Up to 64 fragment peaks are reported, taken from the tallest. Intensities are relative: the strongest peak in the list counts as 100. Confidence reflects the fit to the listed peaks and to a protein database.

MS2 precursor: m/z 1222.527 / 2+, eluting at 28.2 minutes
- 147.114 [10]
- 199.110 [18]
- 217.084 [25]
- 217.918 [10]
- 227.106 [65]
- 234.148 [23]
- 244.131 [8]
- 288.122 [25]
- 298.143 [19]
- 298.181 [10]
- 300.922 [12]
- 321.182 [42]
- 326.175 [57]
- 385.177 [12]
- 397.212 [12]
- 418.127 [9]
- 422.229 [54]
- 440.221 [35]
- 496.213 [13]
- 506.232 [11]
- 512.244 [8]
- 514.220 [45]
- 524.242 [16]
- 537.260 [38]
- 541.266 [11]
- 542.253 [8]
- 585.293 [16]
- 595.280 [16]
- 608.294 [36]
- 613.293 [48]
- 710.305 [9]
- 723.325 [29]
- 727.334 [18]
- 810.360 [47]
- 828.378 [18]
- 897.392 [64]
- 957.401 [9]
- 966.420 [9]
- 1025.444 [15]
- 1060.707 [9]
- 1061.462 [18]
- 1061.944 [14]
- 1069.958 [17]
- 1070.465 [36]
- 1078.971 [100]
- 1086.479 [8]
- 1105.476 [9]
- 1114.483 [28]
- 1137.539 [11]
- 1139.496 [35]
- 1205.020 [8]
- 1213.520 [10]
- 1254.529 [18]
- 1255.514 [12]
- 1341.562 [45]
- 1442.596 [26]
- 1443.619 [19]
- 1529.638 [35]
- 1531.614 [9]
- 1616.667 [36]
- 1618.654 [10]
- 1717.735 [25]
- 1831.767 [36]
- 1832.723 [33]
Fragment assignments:
1078.97,y21^2+
227.11,int PE
897.39,y9
326.18,int PEV
422.23,y4
613.29,b6
810.36,y8
1341.56,y13
514.22,b5
321.18,y3
537.26,y5
1070.47,y21-17^2+
1616.67,y16
608.29,y6
1831.77,y18
1139.50,y11
440.22,int PEVN
1529.64,y15
723.33,y7
1114.48,y22^2+
1442.60,y14
1717.74,y17
288.12,b3
217.08,b2
234.15,y2
298.14,int APE
828.38,b8
1254.53,y12
727.33,b7
199.11,int PE-28
1069.96,y21-18^2+
595.28,b6-18
585.29,a6
1025.44,y10
496.21,b5-18
385.18,b4
397.21,int APEV
541.27,int PEVNT
1213.52,precursor-18^2+
147.11,y1
710.31,b7-17
1105.48,y22-18^2+
957.40,y19-17^2+
1086.48,b11-17
Leading candidate: TDAPEVNTSSTSDNQSSDADTSSK, 99%
Modified residues: none
Chemical formula: C93H150N28O49
Intensity explained: 84%
Cleavages seen: 22 of 23
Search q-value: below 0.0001
Source protein: LTA synthase family protein (KII88_01735, A0AB35FXG1)
Protein positions: 698-721
Taxon: Leuconostoc gelidum
Residues whose order the peaks leave open: T1-D2

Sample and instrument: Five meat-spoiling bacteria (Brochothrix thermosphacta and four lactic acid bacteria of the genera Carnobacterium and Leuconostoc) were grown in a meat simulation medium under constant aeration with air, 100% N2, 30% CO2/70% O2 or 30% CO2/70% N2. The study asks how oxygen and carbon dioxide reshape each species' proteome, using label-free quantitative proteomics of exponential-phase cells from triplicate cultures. Conditions of this sample: material: bacterial cells; medium: meat simulation medium; time: exponential growth phase. Proteolysis: trypsin. Spectra from Q Exactive HF-X, fragmentation method HCD.